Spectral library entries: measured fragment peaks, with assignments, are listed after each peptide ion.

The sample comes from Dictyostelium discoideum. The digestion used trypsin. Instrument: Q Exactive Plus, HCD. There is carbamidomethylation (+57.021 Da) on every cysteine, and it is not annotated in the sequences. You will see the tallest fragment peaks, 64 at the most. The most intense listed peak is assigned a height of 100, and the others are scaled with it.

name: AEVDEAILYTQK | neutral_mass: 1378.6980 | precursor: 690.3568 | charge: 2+
mass  relative abundance %  Ion
125.060  3
129.103  13  y1-H2O
130.086  4  y1-NH3
131.085  10
133.064  3
133.101  7
134.993  4
136.076  15  imm. Y
143.085  3
145.101  3
147.113  16  y1
149.096  4
151.075  3
155.082  18
157.100  3
169.100  3
173.092  64  a2
177.091  7
178.053  15
183.114  4
185.129  4  int(AI)
187.108  4  int(VD-CO)
195.077  3
201.087  100  b2
201.125  11
210.026  22
211.010  3
215.102  14  int(VD)
219.136  3
227.176  3  int(IL)
230.113  7  int(TQ)
239.149  3
240.135  3
245.077  16  int(DE)
247.109  3
257.160  10  y2-H2O
258.145  16  y2-NH3
275.172  10  y2
277.155  3  int(LY)
298.105  3  int(DEA-H2O)
300.156  16  b3
316.114  38  int(DEA)
326.137  3  int(EVD-H2O)
344.145  4  int(EVD)
376.220  50  y3
415.181  20  b4
429.200  10  int(DEAI)
521.270  3  y4-H2O
539.283  54  y4
542.279  3
544.228  8  b5
590.320  11  y10^2+
615.262  15  b6
652.367  53  y5
681.350  13  parent-H2O^2+
728.342  19  b7
729.354  4
765.451  30  y6
836.491  26  y7
841.437  16  b8
965.533  16  y8
1004.493  9  b9
1080.559  40  y9
1179.627  28  y10
Probability: 99%

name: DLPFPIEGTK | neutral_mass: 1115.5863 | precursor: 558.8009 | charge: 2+
mass  relative abundance %  Ion
129.103  14  y1-H2O
130.065  2
130.086  8  y1-NH3
133.065  10
136.076  19
141.102  6
147.113  10  y1
156.102  2
160.043  2
173.129  3
175.119  10
178.053  16
183.113  6
183.149  16  int(LP-CO)
185.165  27
187.144  3
197.128  3
199.181  7
201.123  66  a2
210.026  14
211.144  8  int(LP)
212.041  2
213.160  31
215.140  3  int(IE-CO)
217.134  50  int(PF-CO)
220.926  4
227.176  7
229.117  19  b2
243.134  2  int(IE)
244.166  2
245.128  21  int(PF)
260.197  2
292.132  2
305.183  10  y3
316.060  3
322.685  7  y6^2+
326.244  2
340.187  7  int(PIE)
396.219  3  y7^2+
416.069  2
416.214  2  y4-H2O
434.226  9  y4
436.789  2
438.961  3
444.745  100  y8^2+
451.773  2
472.325  9
541.282  2
547.311  2  y5
550.801  2
587.354  6
626.352  2  y6-H2O
644.362  75  y6
644.469  3
651.403  2
677.142  2
688.404  9
789.447  23
791.432  13  y7
826.458  3
888.486  42  y8
890.502  7
902.534  26
904.522  4
Probability: 99%

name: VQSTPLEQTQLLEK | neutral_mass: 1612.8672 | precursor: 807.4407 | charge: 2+
mass  relative abundance %  Ion
129.070  3
129.103  14  y1-H2O
130.086  6  y1-NH3
131.086  14
133.101  4
133.185  7
135.080  6
141.091  4
145.101  3
147.080  3
147.113  12  y1
149.096  5
151.075  3
157.100  7
159.080  4
171.077  7
175.111  3
177.091  4
178.054  18
183.116  6
183.149  15  int(PL-CO)
193.122  4
194.081  15
198.087  7
200.139  6  a2
210.025  11
211.108  38  b2-NH3
211.145  16  int(PL)
212.103  3  int(QT-H2O)
228.134  100  b2
230.114  11  int(QT)
240.098  6
243.134  6  int(LE)
258.144  11  y2-H2O
276.155  17  y2
297.155  21  b3-H2O
315.166  16  b3
315.198  3
323.136  4
327.131  4
340.190  15
341.146  6
381.176  7
389.242  13  y3
398.203  30  b4-H2O
416.212  15  b4
468.248  10  int(PLEQ)
502.325  10  y4
551.280  4
599.840  25  y10^2+
693.877  6  y12^2+
697.352  6  int(PLEQTQ)
731.436  11  y6
789.437  11
798.440  17  parent-H2O^2+
798.931  12  parent-NH3^2+
810.440  7
859.493  12  y7
988.529  14  y8
1101.612  7  y9
1198.667  99  y10
1299.729  12  y11
1350.732  3
1386.752  47  y12
Probability: 99%